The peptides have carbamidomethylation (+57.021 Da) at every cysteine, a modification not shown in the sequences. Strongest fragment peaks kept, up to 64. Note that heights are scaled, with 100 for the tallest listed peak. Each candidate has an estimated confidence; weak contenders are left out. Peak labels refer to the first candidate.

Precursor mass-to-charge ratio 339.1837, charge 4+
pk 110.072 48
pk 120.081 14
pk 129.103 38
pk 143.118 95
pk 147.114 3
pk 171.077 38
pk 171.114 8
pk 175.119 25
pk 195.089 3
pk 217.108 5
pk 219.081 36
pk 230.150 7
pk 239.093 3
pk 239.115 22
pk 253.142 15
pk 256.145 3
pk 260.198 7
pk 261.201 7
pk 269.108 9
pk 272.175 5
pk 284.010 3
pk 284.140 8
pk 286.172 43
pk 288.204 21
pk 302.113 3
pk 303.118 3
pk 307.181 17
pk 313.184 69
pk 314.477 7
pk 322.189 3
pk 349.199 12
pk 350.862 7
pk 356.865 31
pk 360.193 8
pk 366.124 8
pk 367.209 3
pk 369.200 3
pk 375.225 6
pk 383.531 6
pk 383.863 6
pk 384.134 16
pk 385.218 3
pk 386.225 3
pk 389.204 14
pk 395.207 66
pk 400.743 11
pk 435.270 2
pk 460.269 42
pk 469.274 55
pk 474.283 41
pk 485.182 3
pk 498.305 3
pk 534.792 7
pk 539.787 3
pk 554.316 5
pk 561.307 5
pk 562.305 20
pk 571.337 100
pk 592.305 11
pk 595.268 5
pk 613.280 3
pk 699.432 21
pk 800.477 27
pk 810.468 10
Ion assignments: 175.119 (y1 +R), 288.204 (y2 +I), 474.283 (y3 +W), 571.337 (y4 +P), 286.172 (y4++), 699.432 (y5 +K), 800.477 (y6 +T), 400.743 (y6++), 469.274 (y7++ +H), 313.184 (y7+++), 534.792 (y8++ +M), 356.865 (y8+++), 592.305 (y9++ +D), 395.207 (y9+++), 171.114 (b2 +GL), 554.316 (y4-NH3), 460.269 (y7-H2O++), 143.118 (a2), 230.150 (internal TK), 239.115 (internal HT), 256.145 (internal PW-CO), 269.108 (internal MH), 284.140 (internal PW), 349.199 (internal HTK-H2O), 367.209 (internal HTK), 384.134 (internal DMH), 485.182 (internal DMHT), 110.072 (Imm-H)
First choice: GLDMHTKPWIR [almost certain]
Modifications: none
Molecular formula: C61H96N18O15S
Calculated mass: 1352.7023 Da
Precursor error: +2.5 ppm
Explained intensity: 71%
Bond coverage: 9 of 10
Protein: S-methylmethionine--homocysteine S-methyltransferase BHMT2 (BHMT2, Q9H2M3)
Stretches of unproven order: G1-L2

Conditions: Organism(s): Homo sapiens. The experiment used HCD for fragmentation.